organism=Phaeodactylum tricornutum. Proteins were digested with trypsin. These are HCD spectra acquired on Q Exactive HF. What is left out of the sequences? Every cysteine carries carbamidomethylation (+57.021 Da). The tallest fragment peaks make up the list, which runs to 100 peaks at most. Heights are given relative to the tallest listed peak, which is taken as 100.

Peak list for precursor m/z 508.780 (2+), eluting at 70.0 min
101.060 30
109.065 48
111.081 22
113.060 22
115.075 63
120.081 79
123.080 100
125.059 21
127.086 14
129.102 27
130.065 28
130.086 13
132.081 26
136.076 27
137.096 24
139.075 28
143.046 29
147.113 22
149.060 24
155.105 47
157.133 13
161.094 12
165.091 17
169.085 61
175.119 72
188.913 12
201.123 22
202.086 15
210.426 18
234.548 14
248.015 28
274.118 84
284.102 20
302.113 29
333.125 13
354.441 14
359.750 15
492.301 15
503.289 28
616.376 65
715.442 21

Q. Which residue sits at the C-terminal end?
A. Arginine, i.e. R.

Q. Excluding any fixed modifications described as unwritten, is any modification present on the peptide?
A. Modifications to report: none.

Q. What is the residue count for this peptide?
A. Peptide length = 8 residues.

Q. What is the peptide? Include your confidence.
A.
- DWVITLNR	highly likely

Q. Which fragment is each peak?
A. 274.118 -> a2, 175.119 -> y1, 616.376 -> y5, 302.113 -> b2, 503.289 -> y4, 715.442 -> y6, 284.102 -> b2-H2O

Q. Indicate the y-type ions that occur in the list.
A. y1, y4, y5 and y6.

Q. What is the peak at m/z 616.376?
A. m/z 616.376 is identified as y5, representing the last 5 residues (ITLNR), charge 1+.

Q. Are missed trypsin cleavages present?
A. Count: 0.